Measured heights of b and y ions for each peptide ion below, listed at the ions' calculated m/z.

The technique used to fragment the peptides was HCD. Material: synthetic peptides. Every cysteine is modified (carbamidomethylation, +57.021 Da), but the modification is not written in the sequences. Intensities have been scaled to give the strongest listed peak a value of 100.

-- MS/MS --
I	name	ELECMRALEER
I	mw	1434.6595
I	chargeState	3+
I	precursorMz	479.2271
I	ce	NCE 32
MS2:
175.12 16 y1; 243.13 3 b2; 304.16 31 y2; 387.22 17 y6 2+; 433.20 15 y3;
452.74 36 y7 2+; 532.75 79 y8 2+; 546.29 6 y4; 597.27 100 y9 2+; 617.33 12 y5;
653.82 10 y10 2+; 890.39 8 b7

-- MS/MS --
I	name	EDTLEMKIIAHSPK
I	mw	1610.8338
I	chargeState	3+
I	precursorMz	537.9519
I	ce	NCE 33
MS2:
147.11 34 y1; 234.63 14 y4 2+; 244.17 69 y2; 245.08 23 b2; 270.15 13 y5 2+;
326.69 14 y6 2+; 331.20 60 y3; 346.12 7 b3; 383.23 5 y7 2+; 424.20 4 b7 2+;
447.28 28 y8 2+; 459.21 6 b4; 468.26 34 y4; 512.80 60 y9 2+; 539.29 100 y5;
577.32 77 y10 2+; 588.25 3 b5; 633.87 56 y11 2+; 641.33 1 b11 2+; 652.38 83 y6;
684.39 47 y12 2+; 719.29 2 b6; 741.90 23 y13 2+; 765.46 52 y7; 893.56 13 y8;
960.47 3 b8; 1024.60 6 y9; 1153.64 5 y10

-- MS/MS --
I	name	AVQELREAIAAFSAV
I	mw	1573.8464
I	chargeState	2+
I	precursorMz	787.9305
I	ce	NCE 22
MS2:
118.09 2 y1; 171.11 2 b2; 189.12 9 y2; 276.16 20 y3; 423.22 27 y4;
449.24 4 b8 2+; 494.26 14 y5; 505.79 13 b9 2+; 541.30 62 b5; 565.30 17 y6;
576.82 100 b11 2+; 650.36 45 b12 2+; 678.38 6 y7; 693.87 39 b13 2+; 697.40 3 b6;
729.39 8 b14 2+; 897.48 14 b8; 1010.56 44 b9; 1034.56 2 y10; 1081.60 30 b10;
1152.64 53 b11; 1299.71 26 b12

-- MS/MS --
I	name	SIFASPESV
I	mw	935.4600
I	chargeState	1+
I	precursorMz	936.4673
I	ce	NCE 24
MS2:
348.19 3 b3; 419.23 5 b4; 431.21 100 y4; 506.26 15 b5; 518.25 22 y5;
589.28 6 y6; 603.31 1 b6; 732.36 5 b7; 736.35 10 y7; 819.39 6 b8

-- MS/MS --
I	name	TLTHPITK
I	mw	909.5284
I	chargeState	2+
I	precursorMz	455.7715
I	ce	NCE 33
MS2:
147.11 19 y1; 215.14 24 b2; 248.16 37 y2; 298.18 7 y5 2+; 316.19 3 b3;
348.71 12 y6 2+; 361.24 4 y3; 405.25 7 y7 2+; 453.25 9 b4; 458.30 100 y4;
550.30 7 b5; 595.36 12 y5; 663.38 4 b6; 696.40 41 y6; 764.43 2 b7;
809.49 4 y7

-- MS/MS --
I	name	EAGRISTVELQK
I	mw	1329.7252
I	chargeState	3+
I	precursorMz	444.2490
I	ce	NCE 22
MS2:
147.11 8 y1; 201.09 2 b2; 259.15 2 y4 2+; 275.17 6 y2; 308.69 16 y5 2+;
359.21 6 y6 2+; 388.26 24 y3; 402.73 2 y7 2+; 517.30 100 y4; 565.83 30 y10 2+;
601.35 10 y11 2+; 614.33 1 b6; 616.37 52 y5; 715.37 2 b7; 717.41 37 y6;
804.45 9 y7

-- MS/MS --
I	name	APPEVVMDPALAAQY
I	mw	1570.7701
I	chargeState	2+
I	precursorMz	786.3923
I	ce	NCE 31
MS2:
169.10 13 b2; 182.08 12 y1; 266.15 2 b3; 310.14 32 y2; 381.18 9 y3;
395.19 7 b4; 452.21 5 y4; 494.26 21 b5; 593.33 23 b6; 724.37 17 b7;
733.39 7 y7; 839.40 46 b8; 936.45 6 b9; 1007.49 100 b10; 1120.57 24 b11;
1191.61 12 b12; 1262.64 7 b13